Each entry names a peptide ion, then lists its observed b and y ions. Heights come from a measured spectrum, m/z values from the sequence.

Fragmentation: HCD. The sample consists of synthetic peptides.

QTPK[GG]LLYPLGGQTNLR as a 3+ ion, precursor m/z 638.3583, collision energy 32
175.119 3 y1
230.114 8 b2
402.246 2 y3
478.270 39 y9 2+
479.771 2 b7 2+
503.294 6 y4
559.801 8 y10 2+
616.343 7 y11 2+
631.352 4 y5
688.374 15 y6
745.395 100 y7
795.472 4 b6
842.481 8 y14 2+
858.479 34 y8
955.532 76 y9
958.536 5 b7
1118.595 8 y10
1231.679 2 y11
1344.763 2 y12

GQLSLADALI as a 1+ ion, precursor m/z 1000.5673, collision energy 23
186.087 1 b2
299.171 3 b3
386.203 3 b4
499.287 7 b5
502.287 3 y5
570.325 17 b6
615.371 5 y6
685.352 16 b7
702.403 5 y7
756.389 60 b8
815.487 5 y8
869.473 100 b9

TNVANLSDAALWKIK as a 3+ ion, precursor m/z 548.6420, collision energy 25
147.113 7 y1
216.098 68 b2
260.197 4 y2
315.166 15 b3
344.231 2 y5 2+
379.750 2 y6 2+
386.203 3 b4
388.292 4 y3
415.268 5 y7 2+
472.782 2 y8 2+
500.246 1 b5
516.298 16 y9 2+
572.840 15 y10 2+
574.371 10 y4
613.330 3 b6
629.861 56 y11 2+
665.380 100 y12 2+
687.455 8 y5
714.914 99 y13 2+
758.492 7 y6
771.936 18 y14 2+
815.389 2 b8
829.529 6 y7
886.427 1 b9
944.556 8 y8
957.464 1 b10
1031.588 14 y9
1144.672 2 y10
1258.715 2 y11

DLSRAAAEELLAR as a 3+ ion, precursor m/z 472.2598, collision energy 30
175.119 22 y1
180.124 2 y3 2+
229.118 13 b2
236.666 3 y4 2+
246.156 36 y2
307.666 5 b6 2+
343.185 1 b7 2+
359.240 68 y3
407.706 2 b8 2+
472.251 19 b4
472.324 74 y4
543.289 7 b5
550.315 4 y10 2+
593.831 100 y11 2+
601.367 50 y5
614.326 28 b6
650.373 4 y12 2+
685.363 36 b7
730.409 14 y6
801.446 8 y7
814.405 38 b8
943.448 38 b9
1056.532 6 b10

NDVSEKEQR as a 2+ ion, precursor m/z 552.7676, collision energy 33
175.119 34 y1
230.077 100 b2
280.661 6 y4 2+
303.178 49 y2
329.146 21 b3
388.698 25 y6 2+
432.220 26 y3
438.233 19 y7 2+
495.746 11 y8 2+
560.315 39 y4

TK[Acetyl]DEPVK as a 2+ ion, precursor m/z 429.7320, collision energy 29
147.113 69 y1
246.181 8 y2
272.160 36 b2
343.234 60 y3
379.208 18 y6 2+
387.187 16 b3
472.277 14 y4
516.230 23 b4
587.304 100 y5
613.283 7 b5
712.351 3 b6
757.409 43 y6

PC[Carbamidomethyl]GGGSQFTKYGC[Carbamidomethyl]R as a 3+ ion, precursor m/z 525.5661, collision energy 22
258.091 28 b2
342.168 3 y5 2+
392.171 7 y3
392.692 4 y6 2+
466.226 3 y7 2+
555.234 18 y4
592.264 3 b11 2+
630.793 5 y11 2+
644.246 8 b7
659.304 100 y12 2+
683.329 7 y5
739.319 66 y13 2+
784.377 6 y6
791.314 4 b8
892.362 4 b9
931.445 2 y7

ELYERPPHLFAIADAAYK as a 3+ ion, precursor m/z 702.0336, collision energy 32
147.113 41 y1
243.134 38 b2
310.176 54 y2
346.174 3 b5 2+
376.203 1 y7 2+
381.213 23 y3
394.701 21 b6 2+
406.197 4 b3
443.227 10 b7 2+
452.250 53 y4
511.756 100 b8 2+
535.240 2 b4
567.277 17 y5
568.298 47 b9 2+
610.327 4 y11 2+
638.314 42 y6
641.833 33 b10 2+
658.854 2 y12 2+
677.351 54 b11 2+
691.341 27 b5
707.380 15 y13 2+
733.893 14 b12 2+
751.398 37 y7
769.412 9 b13 2+
785.430 14 y14 2+
788.394 3 b6
822.436 59 y8
826.925 37 b14 2+
849.952 21 y15 2+
862.444 16 b15 2+
885.446 2 b7
897.962 7 b16 2+
931.483 72 y16 2+
969.504 72 y9
979.494 2 b17 2+
988.025 5 y17 2+
1022.505 31 b8
1082.588 21 y10
1135.589 5 b9
1219.647 3 y11
1353.695 1 b11
1413.753 2 y13

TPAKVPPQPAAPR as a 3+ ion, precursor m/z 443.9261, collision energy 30
175.119 3 y1
199.108 6 b2
256.153 18 y5 2+
270.145 2 b3
272.172 3 y2
297.684 10 b6 2+
343.209 5 y3
346.211 4 b7 2+
398.240 3 b4
410.240 4 b8 2+
414.246 10 y4
417.235 7 y8 2+
497.308 7 b5
511.299 100 y5
594.361 8 b6
639.357 2 y6
736.410 2 y7
819.472 2 b8
833.463 5 y8

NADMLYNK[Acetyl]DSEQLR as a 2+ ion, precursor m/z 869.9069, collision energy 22
175.119 18 y1
186.087 4 b2
288.203 6 y2
301.114 27 b3
416.262 6 y3
432.155 31 b4
545.239 24 b5
632.336 17 y5
708.302 16 b6
719.853 6 y11 2+
747.363 27 y6
822.345 4 b7
917.469 21 y7
992.451 7 b8
1031.512 67 y8
1194.575 100 y9
1307.659 32 y10
1438.699 6 y11

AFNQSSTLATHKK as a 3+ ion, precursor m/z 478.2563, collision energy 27
147.113 9 y1
219.113 20 b2
275.208 4 y2
412.267 3 y3
443.261 5 y8 2+
486.777 12 y9 2+
513.314 6 y4
550.807 14 y10 2+
584.352 12 y5
607.828 100 y11 2+
681.362 14 y12 2+
697.436 3 y6
798.483 5 y7
885.515 7 y8
972.547 15 y9